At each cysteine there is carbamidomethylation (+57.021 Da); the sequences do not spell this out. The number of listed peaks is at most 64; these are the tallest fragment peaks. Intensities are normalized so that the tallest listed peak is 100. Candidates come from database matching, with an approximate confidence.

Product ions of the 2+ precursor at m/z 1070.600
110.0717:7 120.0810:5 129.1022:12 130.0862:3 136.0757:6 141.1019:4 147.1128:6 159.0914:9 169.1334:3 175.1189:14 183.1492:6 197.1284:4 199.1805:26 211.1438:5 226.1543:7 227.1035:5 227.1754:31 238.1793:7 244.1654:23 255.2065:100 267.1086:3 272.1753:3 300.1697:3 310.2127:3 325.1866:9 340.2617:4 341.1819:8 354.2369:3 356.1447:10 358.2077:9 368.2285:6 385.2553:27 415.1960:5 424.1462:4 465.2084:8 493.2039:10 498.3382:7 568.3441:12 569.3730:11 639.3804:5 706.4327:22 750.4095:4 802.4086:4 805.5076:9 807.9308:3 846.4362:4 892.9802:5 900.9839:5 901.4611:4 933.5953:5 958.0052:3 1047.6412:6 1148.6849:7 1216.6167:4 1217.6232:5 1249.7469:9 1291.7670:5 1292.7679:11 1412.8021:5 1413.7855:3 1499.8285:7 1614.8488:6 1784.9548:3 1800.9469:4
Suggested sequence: LIIWDSYTTNKVHAIPLR
Estimated probability: 99%
Modifications: none
Molecular formula: C100H158N26O26
Calculated mass: 2139.1841 Da
Share of listed intensity explained: 46%
Backbone bonds with an ion: 15 of 17
Observed mass: 2139.185 Da
Residues whose order the peaks leave open: P16-L17
Peak assignments: 227.18 (b2), 385.26 (y3), 199.18 (a2), 706.43 (y6), 175.12 (y1), 569.37 (y5), 1249.75 (y11), 159.09 (immonium W), 805.51 (y7), 110.07 (immonium H), 1148.68 (y10), 498.34 (y4), 1499.83 (y13), 1614.85 (y14), 136.08 (immonium Y), 1047.64 (y9), 183.15 (int IP-CO), 368.23 (y3-NH3), 211.14 (int IP), 933.60 (y8), 415.20 (int IWD), 1412.80 (y12), 900.98 (y15++), 340.26 (b3), 1800.95 (y15), 750.41 (y13++), 300.17 (int IW), 272.18 (int IW-CO), 807.93 (y14++)

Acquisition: Biological source: Homo sapiens. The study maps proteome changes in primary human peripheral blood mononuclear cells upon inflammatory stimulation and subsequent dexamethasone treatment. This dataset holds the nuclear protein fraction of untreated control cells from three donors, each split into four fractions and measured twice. Sample details: material: peripheral blood mononuclear cells; treatment: untreated control; extract: nuclear proteins; method: Q Exactive LC-MS/MS. The digestion used trypsin. Note that fragmentation was by HCD.